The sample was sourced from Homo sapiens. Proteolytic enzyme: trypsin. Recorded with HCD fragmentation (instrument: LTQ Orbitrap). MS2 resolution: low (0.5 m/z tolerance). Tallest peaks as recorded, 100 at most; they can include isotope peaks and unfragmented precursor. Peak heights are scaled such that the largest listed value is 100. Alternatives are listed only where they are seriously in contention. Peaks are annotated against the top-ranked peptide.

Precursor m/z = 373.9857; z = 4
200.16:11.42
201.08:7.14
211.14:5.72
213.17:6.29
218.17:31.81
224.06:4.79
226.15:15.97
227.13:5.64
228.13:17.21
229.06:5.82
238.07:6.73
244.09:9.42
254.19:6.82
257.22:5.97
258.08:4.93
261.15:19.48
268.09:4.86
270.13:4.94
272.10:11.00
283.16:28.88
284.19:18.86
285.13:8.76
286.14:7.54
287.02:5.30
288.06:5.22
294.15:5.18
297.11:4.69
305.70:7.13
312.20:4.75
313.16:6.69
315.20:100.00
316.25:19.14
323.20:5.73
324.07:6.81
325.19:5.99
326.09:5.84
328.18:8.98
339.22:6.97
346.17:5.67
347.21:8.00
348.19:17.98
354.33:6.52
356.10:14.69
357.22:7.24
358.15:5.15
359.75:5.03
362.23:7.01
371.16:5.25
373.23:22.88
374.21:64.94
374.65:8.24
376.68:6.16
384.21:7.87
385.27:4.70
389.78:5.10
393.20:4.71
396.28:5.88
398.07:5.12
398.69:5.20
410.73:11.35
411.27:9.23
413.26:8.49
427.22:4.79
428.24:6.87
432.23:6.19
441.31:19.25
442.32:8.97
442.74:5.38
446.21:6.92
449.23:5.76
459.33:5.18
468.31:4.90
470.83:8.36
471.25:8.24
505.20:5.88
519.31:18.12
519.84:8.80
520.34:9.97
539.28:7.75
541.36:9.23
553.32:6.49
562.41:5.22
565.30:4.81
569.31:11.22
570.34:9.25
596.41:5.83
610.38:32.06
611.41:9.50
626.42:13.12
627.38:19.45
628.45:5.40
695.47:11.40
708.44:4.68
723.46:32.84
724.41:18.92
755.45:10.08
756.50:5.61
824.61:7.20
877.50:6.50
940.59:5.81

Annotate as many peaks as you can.
200.16 y2-H2O
218.17 y2
315.20 y3
411.27 y4-NH3
428.24 y4
470.83 y10++
519.31 y11++
610.38 b7
611.41 b7 13C
627.38 y7
628.45 y7 13C
755.45 y8
756.50 y8 13C
940.59 y10

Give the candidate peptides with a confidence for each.
ALVATPGKKGAAIPAK
P(correct): 99%

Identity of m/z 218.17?
m/z 218.17, ion y2, the last 2 residues (AK), charge 1+.

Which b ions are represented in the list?
b7.